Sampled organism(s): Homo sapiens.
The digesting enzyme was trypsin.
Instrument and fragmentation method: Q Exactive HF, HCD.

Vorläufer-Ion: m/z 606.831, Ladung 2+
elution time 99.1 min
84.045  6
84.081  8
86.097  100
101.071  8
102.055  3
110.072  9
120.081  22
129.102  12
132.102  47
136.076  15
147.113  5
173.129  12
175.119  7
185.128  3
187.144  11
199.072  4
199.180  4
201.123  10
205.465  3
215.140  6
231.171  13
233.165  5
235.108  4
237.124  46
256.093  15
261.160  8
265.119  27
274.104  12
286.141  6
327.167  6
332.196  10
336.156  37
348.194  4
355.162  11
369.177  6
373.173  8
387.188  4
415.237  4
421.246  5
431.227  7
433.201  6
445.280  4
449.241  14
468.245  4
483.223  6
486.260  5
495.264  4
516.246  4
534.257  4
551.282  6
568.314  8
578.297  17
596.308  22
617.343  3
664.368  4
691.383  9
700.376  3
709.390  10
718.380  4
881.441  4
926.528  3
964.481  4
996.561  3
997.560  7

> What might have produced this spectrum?
TYALFIGDTVL [confident, 99%]

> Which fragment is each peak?
mz,ion
86.10,imm. L/I
120.08,imm. F
132.10,y1
136.08,imm. Y
173.13,TV-CO internal
185.13,AL internal
201.12,TV internal
231.17,y2
233.17,LF-CO internal
235.11,YA internal
237.12,a2
256.09,GDT-H2O internal
261.16,LF internal
265.12,b2
274.10,GDT internal
286.14,IGD internal
332.20,ALF internal
336.16,b3
348.19,YAL internal
373.17,GDTV internal
387.19,IGDT internal
421.25,a4
431.23,b4-H2O
445.28,ALFI internal
449.24,b4
486.26,y5-H2O
495.26,YALF internal
568.31,a5
578.30,b5-H2O
596.31,b5
691.38,b6-H2O
709.39,b6
881.44,b8
964.48,b9-H2O

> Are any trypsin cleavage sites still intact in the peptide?
It has none.

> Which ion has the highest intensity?
The ion imm. L/I gives the peak at m/z 86.097; it corresponds to the immonium ion of leucine or isoleucine.